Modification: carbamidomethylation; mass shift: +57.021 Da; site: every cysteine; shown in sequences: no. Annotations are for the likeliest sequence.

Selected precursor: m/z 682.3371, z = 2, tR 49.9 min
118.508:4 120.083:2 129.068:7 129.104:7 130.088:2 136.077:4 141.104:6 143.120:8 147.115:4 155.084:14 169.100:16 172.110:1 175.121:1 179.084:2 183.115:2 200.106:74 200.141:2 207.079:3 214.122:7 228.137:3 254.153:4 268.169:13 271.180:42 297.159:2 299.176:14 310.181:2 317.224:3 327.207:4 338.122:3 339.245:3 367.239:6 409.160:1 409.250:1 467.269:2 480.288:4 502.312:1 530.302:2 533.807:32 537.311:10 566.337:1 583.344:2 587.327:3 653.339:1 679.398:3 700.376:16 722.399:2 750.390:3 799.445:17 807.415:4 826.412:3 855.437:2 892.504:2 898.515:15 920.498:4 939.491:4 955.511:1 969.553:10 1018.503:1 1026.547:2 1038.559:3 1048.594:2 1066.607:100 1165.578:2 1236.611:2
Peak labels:
147.115 y1+ +K
679.398 y6+
955.511 y8+ +EF
1026.547 y9+ +A
207.079 b1+ +[Carbamyl]-Y
338.122 b2+ +M
409.160 b3+ +A
129.104 y1-H2O+
130.088 y1-NH3+
179.084 a1+
120.083 F immonium
136.077 Y immonium
Possible peptides:
#1 [Carbamyl]-YMAEFPHGQLK (confidence 40%)
Observed mass: 1362.660 Da

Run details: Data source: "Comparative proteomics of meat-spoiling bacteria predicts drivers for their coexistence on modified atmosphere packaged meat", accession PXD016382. Conditions of this sample: material: bacterial cells; medium: meat simulation medium; time: exponential growth phase. The enzyme used for digestion was trypsin. Spectra were recorded on Q Exactive HF-X using HCD fragmentation.